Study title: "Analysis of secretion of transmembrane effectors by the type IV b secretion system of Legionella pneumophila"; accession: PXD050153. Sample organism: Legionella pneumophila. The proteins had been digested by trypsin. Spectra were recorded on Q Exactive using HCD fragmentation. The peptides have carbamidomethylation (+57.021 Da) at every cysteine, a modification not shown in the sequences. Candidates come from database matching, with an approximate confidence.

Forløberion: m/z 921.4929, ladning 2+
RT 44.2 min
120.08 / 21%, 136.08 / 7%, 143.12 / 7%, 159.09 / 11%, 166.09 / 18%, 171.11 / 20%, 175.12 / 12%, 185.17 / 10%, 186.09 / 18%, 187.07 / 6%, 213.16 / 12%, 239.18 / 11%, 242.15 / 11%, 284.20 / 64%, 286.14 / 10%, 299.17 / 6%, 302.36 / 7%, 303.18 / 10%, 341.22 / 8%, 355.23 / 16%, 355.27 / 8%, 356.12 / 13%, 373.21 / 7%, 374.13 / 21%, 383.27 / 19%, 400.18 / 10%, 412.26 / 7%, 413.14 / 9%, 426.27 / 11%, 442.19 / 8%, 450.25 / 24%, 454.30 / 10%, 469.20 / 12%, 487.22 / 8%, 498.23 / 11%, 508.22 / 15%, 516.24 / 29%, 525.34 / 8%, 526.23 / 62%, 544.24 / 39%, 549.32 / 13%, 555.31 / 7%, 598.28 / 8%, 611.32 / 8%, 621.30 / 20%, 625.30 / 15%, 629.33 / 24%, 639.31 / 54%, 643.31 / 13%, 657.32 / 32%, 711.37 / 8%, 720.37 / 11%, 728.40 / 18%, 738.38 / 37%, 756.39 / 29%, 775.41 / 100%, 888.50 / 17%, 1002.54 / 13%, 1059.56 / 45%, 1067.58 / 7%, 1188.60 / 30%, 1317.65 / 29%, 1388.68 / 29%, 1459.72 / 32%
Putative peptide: GLLVAAEEGNLPEVFQR
Estimated confidence: very high, 99%
Modified residues: none
Matched intensity: 47%
Backbone bonds with an ion: 14 of 16
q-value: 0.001
Precursor neutral mass: 1840.971 Da
What each peak is:
m/z 120.08: imm(F)
m/z 143.12: a2
m/z 171.11: b2
m/z 175.12: y1
m/z 185.17: int(LV-CO)
m/z 187.07: int(EG)
m/z 213.16: int(LV)
m/z 242.15: int(VAA)
m/z 284.20: b3
m/z 303.18: y2
m/z 355.23: int(LVAA)
m/z 355.27: a4
m/z 383.27: b4
m/z 450.25: y3
m/z 454.30: b5
m/z 525.34: b6
m/z 549.32: y4
m/z 775.41: y6
m/z 888.50: y7
m/z 1002.54: y8
m/z 1059.56: y9
m/z 1067.58: b11
m/z 1188.60: y10
m/z 1317.65: y11
m/z 1388.68: y12
m/z 1459.72: y13